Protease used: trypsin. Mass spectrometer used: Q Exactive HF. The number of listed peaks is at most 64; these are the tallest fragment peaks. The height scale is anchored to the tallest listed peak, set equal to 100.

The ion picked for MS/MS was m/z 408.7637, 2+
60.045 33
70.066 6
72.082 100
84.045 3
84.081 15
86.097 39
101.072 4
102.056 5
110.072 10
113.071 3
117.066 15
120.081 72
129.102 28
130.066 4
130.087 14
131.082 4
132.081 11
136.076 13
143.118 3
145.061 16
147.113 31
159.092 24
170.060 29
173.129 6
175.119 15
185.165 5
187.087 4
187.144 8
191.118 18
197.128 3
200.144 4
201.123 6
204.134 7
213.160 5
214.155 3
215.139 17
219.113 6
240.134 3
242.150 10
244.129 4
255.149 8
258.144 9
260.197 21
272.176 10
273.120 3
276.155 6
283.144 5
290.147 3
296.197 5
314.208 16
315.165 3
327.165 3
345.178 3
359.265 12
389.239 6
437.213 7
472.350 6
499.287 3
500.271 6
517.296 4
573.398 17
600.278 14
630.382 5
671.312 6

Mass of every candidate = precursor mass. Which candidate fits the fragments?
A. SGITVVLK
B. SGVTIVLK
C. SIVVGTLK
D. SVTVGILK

The peptide is SGVTIVLK (B). Matched ions (b and y): 5 for A, 8 for B, 3 for C and 2 for D.

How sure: 99%
Annotation: y1 = 147.113, y2 = 260.197, y3 = 359.265, y4 = 472.350, y5 = 573.398, b2 = 145.061, b3 = 244.129, b4 = 345.178, y1-H2O = 129.102, y1-NH3 = 130.087, b4-H2O = 327.165, a1 = 60.045, a2 = 117.066, int(GVT-H2O) = 240.134, int(GVT) = 258.144, int(VTI-H2O) = 296.197, int(VTI) = 314.208, immonium V = 72.082, immonium K-NH3 = 84.081, immonium L/I = 86.097